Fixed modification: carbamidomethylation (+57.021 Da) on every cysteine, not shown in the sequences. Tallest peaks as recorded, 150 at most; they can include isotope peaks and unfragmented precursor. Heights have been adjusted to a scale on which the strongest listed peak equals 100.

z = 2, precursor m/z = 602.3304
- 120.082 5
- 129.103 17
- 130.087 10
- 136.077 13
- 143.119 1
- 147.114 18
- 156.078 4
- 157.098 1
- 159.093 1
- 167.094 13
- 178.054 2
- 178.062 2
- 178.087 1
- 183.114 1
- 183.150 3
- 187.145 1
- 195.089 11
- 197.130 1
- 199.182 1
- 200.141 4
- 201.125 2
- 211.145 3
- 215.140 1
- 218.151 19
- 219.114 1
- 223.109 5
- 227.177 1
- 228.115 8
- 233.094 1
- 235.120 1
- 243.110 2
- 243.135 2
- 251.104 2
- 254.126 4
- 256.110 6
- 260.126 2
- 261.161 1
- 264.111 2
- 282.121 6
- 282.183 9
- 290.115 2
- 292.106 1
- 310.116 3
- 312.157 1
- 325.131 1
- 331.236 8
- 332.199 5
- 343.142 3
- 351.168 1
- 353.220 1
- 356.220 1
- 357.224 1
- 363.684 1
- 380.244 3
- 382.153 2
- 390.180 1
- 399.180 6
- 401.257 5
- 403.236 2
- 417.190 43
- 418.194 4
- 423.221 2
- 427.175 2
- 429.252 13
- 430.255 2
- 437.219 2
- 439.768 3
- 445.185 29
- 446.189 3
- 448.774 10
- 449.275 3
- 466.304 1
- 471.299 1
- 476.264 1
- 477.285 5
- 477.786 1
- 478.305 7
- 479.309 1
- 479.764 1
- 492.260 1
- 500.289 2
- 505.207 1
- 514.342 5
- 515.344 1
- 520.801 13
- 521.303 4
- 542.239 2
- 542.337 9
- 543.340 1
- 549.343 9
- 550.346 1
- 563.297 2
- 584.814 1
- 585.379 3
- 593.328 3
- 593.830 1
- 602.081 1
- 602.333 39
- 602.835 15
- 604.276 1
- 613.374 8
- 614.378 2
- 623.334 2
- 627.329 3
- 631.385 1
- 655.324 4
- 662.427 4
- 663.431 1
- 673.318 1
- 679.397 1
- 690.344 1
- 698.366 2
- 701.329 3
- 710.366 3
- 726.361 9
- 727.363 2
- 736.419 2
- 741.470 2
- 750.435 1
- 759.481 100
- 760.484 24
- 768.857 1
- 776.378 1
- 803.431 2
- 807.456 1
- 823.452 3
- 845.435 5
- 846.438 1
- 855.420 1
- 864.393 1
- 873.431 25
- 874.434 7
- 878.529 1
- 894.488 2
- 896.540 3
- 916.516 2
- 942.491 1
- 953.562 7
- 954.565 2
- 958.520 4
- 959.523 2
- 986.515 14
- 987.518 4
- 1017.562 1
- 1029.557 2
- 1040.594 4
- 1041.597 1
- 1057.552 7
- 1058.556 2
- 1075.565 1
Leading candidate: YSGHPIAFLAK
Certainty: 0.99
Calculated mass: 1202.6448 Da; Precursor mass error: +1.2 ppm; Cleavages seen: 10 of 10; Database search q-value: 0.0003; Order taken from the database: none
Annotated peaks:
759.48	y7
417.19	a4
602.33	precursor++
445.19	b4
873.43	b8
760.48	y7 isotope
218.15	y2
147.11	y1
129.10	y1-H2O
602.84	precursor++ isotope
986.52	b9
167.09	GH-CO internal
429.25	PIAF internal
520.80	y10++
136.08	immonium Y
195.09	GH internal
448.77	y8++
130.09	y1-NH3
542.34	PIAFL internal
726.36	b7
549.34	y5
282.18	PIA internal
613.37	PIAFLA internal
331.24	y3
953.56	y9
478.31	y4
1057.55	b10
874.43	b8 isotope
282.12	SGH internal
223.11	a2
845.44	a8
120.08	immonium F
477.29	y9++
332.20	IAF internal
662.43	y6
958.52	a9
418.19	a4 isotope
521.30	y10++ isotope
655.32	b6
200.14	y2-H2O
1040.59	y10
987.52	b9 isotope
183.15	PI-CO internal
446.19	b4 isotope
627.33	a6
380.24	y7++
211.15	PI internal
449.28	y8++ isotope
593.33	precursor-H2O++
896.54	y8
403.24	AFLA internal
1058.56	b10 isotope
251.10	b2
264.11	SGH-H2O internal
542.24	b5
727.36	b7 isotope
954.57	y9 isotope
290.12	b3-H2O
427.18	b4-H2O
201.13	y2-NH3
1029.56	a10
698.37	a7
437.22	b8++
430.26	PIAF internal isotope
614.38	PIAFLA internal isotope
959.52	a9 isotope
477.79	y9++ isotope
233.09	b2-H2O
543.34	PIAFL internal isotope
550.35	y5 isotope
219.11	AF internal
1041.60	y10 isotope
855.42	b8-H2O
235.12	HP internal
846.44	a8 isotope
261.16	FL internal
479.31	y4 isotope
593.83	precursor-H2O++ isotope
363.68	b7++
663.43	y6 isotope

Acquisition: The sample material stems from Candidatus Kuenenia stuttgartensis. Sample details: run type: fraction series; strain: CSTR1; material: cell extract; extract: size exclusion fraction F3 (0.5 mL); fraction: F3. Peptides were generated by digestion with trypsin. Which instrument and fragmentation? Orbitrap Fusion and HCD.